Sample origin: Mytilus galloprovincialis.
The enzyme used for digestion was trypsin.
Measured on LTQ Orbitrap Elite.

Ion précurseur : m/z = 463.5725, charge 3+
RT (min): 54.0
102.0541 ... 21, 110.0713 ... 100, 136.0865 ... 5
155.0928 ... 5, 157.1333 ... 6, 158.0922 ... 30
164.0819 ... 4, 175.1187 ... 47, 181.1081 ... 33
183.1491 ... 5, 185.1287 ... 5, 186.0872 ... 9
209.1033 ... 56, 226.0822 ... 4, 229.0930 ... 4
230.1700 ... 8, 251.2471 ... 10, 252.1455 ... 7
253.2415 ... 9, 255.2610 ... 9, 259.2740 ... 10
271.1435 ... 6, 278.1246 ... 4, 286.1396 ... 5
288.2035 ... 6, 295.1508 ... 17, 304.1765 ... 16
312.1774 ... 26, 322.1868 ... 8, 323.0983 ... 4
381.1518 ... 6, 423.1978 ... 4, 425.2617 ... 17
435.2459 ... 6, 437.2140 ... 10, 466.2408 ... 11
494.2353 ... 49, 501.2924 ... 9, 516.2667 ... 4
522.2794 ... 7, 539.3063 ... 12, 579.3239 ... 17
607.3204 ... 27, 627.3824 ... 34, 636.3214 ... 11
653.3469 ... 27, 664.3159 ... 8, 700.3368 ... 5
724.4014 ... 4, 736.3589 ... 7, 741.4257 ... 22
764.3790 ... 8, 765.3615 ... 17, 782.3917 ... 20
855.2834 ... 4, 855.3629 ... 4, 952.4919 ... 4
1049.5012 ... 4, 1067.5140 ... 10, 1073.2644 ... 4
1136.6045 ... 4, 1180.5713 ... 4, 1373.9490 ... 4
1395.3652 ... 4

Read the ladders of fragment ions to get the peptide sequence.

With a charge of 3+, the precursor at m/z 463.5725 amounts to 1387.696 Da as a neutral molecule.

y fragments, read from the C-terminus, starting with one water and one proton (19.018):
y1 175.1187: +156.1009 = R
y2 312.1774: +137.0587 = H
y3 425.2617: +113.0843 = L/I
y4 539.3063: +114.0446 = N
y5 653.3469: +114.0406 = N
y6 782.3917: +129.0448 = E
y8 952.4919: +170.1002 = a gap (could be A + V, or G + L/I, in either order)
y9 1067.5140: +115.0221 = D
MH+ exceeds the last y ion by 321.19, corresponding to an unresolved gap

b series, read from the N-terminus, beginning at a proton (1.007):
b2 209.1033: +208.0960 = a gap (could be A + H, in either order)
b3 322.1868: +113.0835 = L/I
b4 437.2140: +115.0272 = D
b5 494.2353: +57.0213 = G
b6 607.3204: +113.0851 = L/I
b7 736.3589: +129.0385 = E

Partial sequence: [gap 208.0960]LDGLENNLHR. Leu and Ile weigh the same, so both are written L.

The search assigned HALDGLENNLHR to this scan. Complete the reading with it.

The gap of 208.0960 is HA, calculated 208.096.
Peptide mass: 1387.696 Da (calculated).

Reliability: 0.99
Fragment ions: 175.12 y1 | 312.18 y2 | 425.26 y3 | 539.31 y4 | 653.35 y5 | 782.39 y6 | 952.49 y8 | 1067.51 y9 | 209.10 b2 | 322.19 b3 | 437.21 b4 | 494.24 b5 | 607.32 b6 | 736.36 b7 | 158.09 y1-NH3 | 295.15 y2-NH3 | 522.28 y4-NH3 | 636.32 y5-NH3 | 764.38 y6-H2O | 765.36 y6-NH3 | 1049.50 y9-H2O | 304.18 b3-H2O | 181.11 a2 | 466.24 a5 | 579.32 a6 | 157.13 internal AL-CO | 185.13 internal AL | 229.09 internal NN | 286.14 internal LDG | 102.05 immonium E | 110.07 immonium H